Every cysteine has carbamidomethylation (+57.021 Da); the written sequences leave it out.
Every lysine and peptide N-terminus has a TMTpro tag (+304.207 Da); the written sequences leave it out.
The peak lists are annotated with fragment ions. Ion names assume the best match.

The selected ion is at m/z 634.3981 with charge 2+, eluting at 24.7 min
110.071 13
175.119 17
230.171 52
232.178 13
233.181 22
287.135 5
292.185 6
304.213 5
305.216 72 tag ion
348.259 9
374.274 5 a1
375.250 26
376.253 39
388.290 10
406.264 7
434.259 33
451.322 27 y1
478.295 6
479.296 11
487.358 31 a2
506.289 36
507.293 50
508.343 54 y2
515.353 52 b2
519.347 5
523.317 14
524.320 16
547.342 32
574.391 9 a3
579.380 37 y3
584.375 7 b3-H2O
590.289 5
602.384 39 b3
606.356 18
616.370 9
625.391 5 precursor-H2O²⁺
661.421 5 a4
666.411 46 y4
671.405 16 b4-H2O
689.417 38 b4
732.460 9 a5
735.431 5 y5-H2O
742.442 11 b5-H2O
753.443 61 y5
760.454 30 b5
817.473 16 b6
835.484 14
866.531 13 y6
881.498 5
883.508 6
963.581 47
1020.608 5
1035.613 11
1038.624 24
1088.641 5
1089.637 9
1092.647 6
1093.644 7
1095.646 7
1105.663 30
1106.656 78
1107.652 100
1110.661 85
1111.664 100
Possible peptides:
1. PLSSAGK (99%)
Modifications: only the fixed ones; Theoretical neutral mass: 1266.7793 Da; Mass error: +1.9 ppm; Bonds covered: 6 of 6; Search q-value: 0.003; From protein: Sister chromatid cohesion protein PDS5 homolog B (PDS5B, Q9NTI5); Species: Homo sapiens; Neutral mass: 1266.782 Da; Order taken from the database: none

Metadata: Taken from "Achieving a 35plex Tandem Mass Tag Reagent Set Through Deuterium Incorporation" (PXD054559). Taxon: Homo sapiens. Conditions of this sample: material: cells. The digestion used trypsin. The peptide ions were fragmented by HCD.